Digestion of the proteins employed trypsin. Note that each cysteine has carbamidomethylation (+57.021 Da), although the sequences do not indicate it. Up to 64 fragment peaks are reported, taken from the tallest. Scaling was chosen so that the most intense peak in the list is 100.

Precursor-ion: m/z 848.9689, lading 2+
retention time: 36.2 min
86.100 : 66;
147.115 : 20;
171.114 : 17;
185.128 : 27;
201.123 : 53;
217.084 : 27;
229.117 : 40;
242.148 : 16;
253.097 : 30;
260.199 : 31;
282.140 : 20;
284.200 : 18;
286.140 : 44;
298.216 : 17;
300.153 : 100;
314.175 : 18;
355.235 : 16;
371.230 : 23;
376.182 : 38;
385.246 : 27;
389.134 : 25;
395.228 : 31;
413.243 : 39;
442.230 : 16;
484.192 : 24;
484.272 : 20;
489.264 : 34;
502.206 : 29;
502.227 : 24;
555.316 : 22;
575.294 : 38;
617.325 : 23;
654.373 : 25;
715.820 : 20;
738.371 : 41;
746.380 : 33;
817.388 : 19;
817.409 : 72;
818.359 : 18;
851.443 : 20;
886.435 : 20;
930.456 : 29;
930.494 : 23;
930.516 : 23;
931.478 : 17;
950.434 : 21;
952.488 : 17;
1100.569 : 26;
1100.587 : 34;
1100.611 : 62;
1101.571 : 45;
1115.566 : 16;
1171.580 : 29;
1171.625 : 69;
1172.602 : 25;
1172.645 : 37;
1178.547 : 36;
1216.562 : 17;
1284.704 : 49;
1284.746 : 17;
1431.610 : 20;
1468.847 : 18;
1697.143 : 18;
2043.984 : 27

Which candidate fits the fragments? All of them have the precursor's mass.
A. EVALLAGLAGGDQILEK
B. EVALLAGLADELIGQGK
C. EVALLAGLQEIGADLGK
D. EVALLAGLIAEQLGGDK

Answer: D

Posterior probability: 99%
Identified fragments: 147.115 (y1), 201.123 (a2), 229.117 (b2), 242.148 (internal LAG), 282.140 (b3-H2O), 300.153 (b3), 355.235 (internal LLAG), 376.182 (y4), 385.246 (a4), 395.228 (b4-H2O), 413.243 (b4), 442.230 (internal IAEQ), 489.264 (y5), 617.325 (y6), 654.373 (b7), 746.380 (y7), 817.409 (y8), 930.494 (y9), 1100.587 (y11), 1171.625 (y12), 1284.704 (y13), 1468.847 (y15)